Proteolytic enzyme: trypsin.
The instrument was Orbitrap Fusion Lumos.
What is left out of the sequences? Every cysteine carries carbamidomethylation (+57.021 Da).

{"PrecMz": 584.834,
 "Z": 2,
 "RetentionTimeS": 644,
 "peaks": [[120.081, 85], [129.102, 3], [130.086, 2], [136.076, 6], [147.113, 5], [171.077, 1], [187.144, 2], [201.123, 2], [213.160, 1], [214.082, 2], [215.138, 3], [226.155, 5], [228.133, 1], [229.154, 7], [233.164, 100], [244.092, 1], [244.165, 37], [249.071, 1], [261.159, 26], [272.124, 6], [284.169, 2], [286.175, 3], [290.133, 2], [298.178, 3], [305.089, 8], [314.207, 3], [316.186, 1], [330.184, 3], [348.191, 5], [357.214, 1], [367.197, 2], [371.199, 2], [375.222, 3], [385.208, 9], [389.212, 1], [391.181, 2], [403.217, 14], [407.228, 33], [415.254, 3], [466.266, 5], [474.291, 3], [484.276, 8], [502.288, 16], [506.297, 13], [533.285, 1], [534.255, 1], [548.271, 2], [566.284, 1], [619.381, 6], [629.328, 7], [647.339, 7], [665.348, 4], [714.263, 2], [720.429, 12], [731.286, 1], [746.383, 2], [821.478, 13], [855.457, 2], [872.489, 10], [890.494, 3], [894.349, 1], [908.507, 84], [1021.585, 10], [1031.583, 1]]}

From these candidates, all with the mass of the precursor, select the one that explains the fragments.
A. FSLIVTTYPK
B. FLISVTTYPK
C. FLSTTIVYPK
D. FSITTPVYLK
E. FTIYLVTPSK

Candidate C.

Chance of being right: 0.99
Peak annotations:
  120.081 imm F
  129.102 y1-H2O
  130.086 y1-NH3
  136.076 imm Y
  147.113 y1
  187.144 int TI-CO
  201.123 int LS
  213.160 int IV
  215.138 int TI
  226.155 y2-H2O
  233.164 a2
  244.165 y2
  261.159 b2
  272.124 int STT-H2O
  290.133 int STT
  298.178 int TTI-H2O
  314.207 int TIV
  316.186 int TTI
  330.184 b3-H2O
  348.191 b3
  403.217 int LSTT
  407.228 y3
  415.254 int TTIV
  502.288 y9-H2O(2+)
  506.297 y4
  619.381 y5
  720.429 y6
  821.478 y7
  890.494 y8-H2O
  908.507 y8
  1021.585 y9